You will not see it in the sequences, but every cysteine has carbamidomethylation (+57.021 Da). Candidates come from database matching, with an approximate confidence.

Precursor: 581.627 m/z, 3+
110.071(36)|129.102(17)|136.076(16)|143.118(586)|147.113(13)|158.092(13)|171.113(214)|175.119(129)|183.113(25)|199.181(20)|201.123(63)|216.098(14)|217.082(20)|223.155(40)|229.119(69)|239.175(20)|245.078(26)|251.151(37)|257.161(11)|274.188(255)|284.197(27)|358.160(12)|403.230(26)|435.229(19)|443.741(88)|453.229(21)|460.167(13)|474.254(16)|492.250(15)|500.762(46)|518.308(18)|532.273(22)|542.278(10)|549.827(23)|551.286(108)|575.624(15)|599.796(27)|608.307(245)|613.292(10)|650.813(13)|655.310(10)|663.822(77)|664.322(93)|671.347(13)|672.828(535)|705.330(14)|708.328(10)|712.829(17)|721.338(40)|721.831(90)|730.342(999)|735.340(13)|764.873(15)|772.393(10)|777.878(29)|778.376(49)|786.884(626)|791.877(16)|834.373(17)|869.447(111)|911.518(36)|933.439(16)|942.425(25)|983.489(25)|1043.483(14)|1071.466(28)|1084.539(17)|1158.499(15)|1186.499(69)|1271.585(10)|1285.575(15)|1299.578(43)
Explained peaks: 175.119 -> y1 +R, 274.188 -> y2 +V, 403.230 -> y3 +E, 532.273 -> y4 +E, 443.741 -> y7²⁺ +PTR, 500.762 -> y8²⁺ +N, 551.286 -> y9²⁺ +T, 608.307 -> y10²⁺ +N, 672.828 -> y11²⁺ +E, 730.342 -> y12²⁺ +D, 786.884 -> y13²⁺ +L, 171.113 -> b2 +GL, 284.197 -> b3 +L, 735.340 -> b13²⁺, 158.092 -> y1-NH3, 257.161 -> y2-NH3, 671.347 -> y5-NH3, 772.393 -> y6-NH3, 869.447 -> y7-NH3, 435.229 -> y7-NH3²⁺, 983.489 -> y8-NH3, 492.250 -> y8-NH3²⁺, 1084.539 -> y9-NH3, 542.278 -> y9-H2O²⁺, 599.796 -> y10-NH3²⁺, 663.822 -> y11-H2O²⁺, 664.322 -> y11-NH3²⁺, 721.338 -> y12-H2O²⁺, 721.831 -> y12-NH3²⁺, 777.878 -> y13-H2O²⁺, 778.376 -> y13-NH3²⁺, 143.118 -> a2, 575.624 -> prec-H2O³⁺, 201.123 -> internal-LD-CO, 216.098 -> internal-NT, 217.082 -> internal-DE-CO, 229.119 -> internal-LD, 245.078 -> internal-DE, 358.160 -> internal-LDE, 460.167 -> internal-DENT, 613.292 -> internal-PTREE
Candidates, best first:
- GLLDENTNPTREEVR 99%
Molecular formula: C71H119N23O28
Theoretical neutral mass: 1741.8595 Da
Share of listed intensity explained: 88%
Backbone bonds with an ion: 11 of 14
Precursor neutral mass: 1741.859 Da

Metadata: Proteolytic enzyme: trypsin. Measured on Orbitrap Exploris 480 (HCD).